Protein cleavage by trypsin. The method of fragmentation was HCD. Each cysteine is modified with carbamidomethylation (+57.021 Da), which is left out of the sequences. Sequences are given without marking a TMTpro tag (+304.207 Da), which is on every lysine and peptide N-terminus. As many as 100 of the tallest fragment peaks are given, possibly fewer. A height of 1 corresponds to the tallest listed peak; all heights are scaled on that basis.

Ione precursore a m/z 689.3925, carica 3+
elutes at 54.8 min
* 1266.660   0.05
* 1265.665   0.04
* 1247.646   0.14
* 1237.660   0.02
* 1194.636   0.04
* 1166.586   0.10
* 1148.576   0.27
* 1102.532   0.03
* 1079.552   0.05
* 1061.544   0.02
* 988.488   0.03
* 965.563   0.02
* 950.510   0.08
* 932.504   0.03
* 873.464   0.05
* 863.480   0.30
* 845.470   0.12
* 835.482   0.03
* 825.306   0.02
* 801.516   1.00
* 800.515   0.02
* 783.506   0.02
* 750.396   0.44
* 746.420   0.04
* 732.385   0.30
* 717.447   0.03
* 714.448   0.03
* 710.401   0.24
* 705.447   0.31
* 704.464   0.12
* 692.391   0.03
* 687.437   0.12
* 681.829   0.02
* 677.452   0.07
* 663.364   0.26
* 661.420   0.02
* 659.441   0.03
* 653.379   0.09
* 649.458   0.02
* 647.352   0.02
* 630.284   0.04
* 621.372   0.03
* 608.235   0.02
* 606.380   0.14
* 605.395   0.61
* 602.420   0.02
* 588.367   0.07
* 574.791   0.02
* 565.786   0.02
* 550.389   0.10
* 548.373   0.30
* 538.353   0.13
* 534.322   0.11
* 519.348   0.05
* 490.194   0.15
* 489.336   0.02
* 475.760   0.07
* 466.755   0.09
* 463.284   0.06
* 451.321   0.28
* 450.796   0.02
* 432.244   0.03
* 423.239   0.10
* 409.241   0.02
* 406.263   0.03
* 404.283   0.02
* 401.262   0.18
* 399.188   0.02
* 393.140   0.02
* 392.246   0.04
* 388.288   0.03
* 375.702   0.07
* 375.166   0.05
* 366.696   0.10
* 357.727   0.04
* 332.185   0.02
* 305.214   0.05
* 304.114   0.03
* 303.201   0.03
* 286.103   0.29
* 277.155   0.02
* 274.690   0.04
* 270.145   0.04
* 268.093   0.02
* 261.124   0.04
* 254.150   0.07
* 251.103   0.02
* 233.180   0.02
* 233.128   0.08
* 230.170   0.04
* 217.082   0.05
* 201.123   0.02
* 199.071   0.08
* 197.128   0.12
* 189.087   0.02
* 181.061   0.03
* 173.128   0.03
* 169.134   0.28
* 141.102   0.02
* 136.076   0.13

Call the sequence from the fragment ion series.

A neutral mass of 2065.156 Da follows from the precursor at m/z 689.3925 with charge 3+.

y ladder, read from the C-terminal end, beginning with water plus a proton (19.018):
y1 451.321: +432.303 = K(+304.21)
y2 548.373: +97.052 = P
y3 605.395: +57.022 = G
y4 704.464: +99.069 = V
y5 801.516: +97.052 = P
MH+ - last y ion: 1264.65 = a gap, not read here

b series (read from the N-terminus; start 1.007, a proton):
b1 392.246: +391.239 = S with the terminal +304.21
b2 463.284: +71.038 = A
b3 534.322: +71.038 = A
b4 663.364: +129.042 = E
b5 750.396: +87.032 = S
b6 863.480: +113.084 = L/I
b7 950.510: +87.030 = S
b8 1079.552: +129.042 = E
b9 1166.586: +87.034 = S
b10 1265.665: +99.079 = V

Calculated mass 2065.155 Da; matched peptide SAAESISESVPVGPK. Telling L from I takes more than these masses.

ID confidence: secure
Identified fragments: 169.134 int(VP-28), 173.128 int(SI-28), 189.087 int(ES-28), 197.128 int(VP), 199.071 int(ES-18), 201.123 int(SI), 217.082 int(ES), 254.150 int(PVG), 274.690 y2^2+, 286.103 int(SES-18), 303.201 y3^2+, 304.114 int(SES), 305.214 whole tag, 392.246 b1, 401.262 y5^2+, 450.796 y6^2+, 451.321 y1, 463.284 b2, 534.322 b3, 548.373 y2, 588.367 y3-17, 605.395 y3, 663.364 b4, 687.437 y4-17, 704.464 y4, 732.385 b5-18, 750.396 b5, 801.516 y5, 835.482 a6, 845.470 b6-18, 863.480 b6, 932.504 b7-18, 950.510 b7, 1061.544 b8-18, 1079.552 b8, 1148.576 b9-18, 1166.586 b9, 1237.660 a10, 1247.646 b10-18, 1265.665 b10, 1266.660 b10 isotope